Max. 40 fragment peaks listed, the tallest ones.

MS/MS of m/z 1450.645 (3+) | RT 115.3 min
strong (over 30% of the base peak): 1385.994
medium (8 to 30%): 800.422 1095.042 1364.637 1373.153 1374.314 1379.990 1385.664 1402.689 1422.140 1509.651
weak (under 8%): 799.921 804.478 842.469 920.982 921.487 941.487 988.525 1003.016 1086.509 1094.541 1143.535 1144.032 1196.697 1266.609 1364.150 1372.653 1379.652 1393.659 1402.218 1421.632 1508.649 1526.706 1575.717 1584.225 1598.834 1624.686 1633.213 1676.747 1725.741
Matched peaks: {"804.478": "y5", "1086.509": "y7", "1508.649": "y11", "842.469": "b5", "1196.697": "b8", "1598.834": "b12", "799.921": "b12^2", "920.982": "b14^2", "1143.535": "b17^2", "988.525": "y7-98", "1266.609": "y9-98", "1094.541": "b17-98^2", "1372.653": "b22-98^2", "800.422": "b12^2 iso1", "921.487": "b14^2 iso1", "1144.032": "b17^2 iso1", "1373.153": "b22-98^2 iso1", "1509.651": "y11 iso1"}
Sequences that fit:
  [TMT6plex]-NNIRDIQISAEDLEYS[Phospho]DNNNVDSGYDS[Phospho]DINSNK[TMT6plex] [80%]
  [TMT6plex]-NNIRDIQISAEDLEYS[Phospho]DNNNVDSGYDSDINS[Phospho]NK[TMT6plex] [5%]
From protein: Uncharacterized protein (PF3D7_1450500, Q8IKX1); Residues: 1250-1282; Species: Plasmodium falciparum

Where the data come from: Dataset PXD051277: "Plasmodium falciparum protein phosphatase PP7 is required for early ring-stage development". The specimen is from Plasmodium falciparum 3D7. Conditions of this sample: strain: 3D7 DiCre PP7-HA:loxP; material: schizonts (saponin-lysed parasite pellet); medium: RPMI 1640 with Albumax II in human erythrocytes; extract: SMOAC phosphopeptide enrichment, basic reversed-phase fractionation; tmt channels: vehicle (DMSO) vs rapamycin-induced PP7 disruption, 5 each; fraction: fraction 4. Protein cleavage by trypsin. These are CID spectra acquired on Orbitrap Eclipse.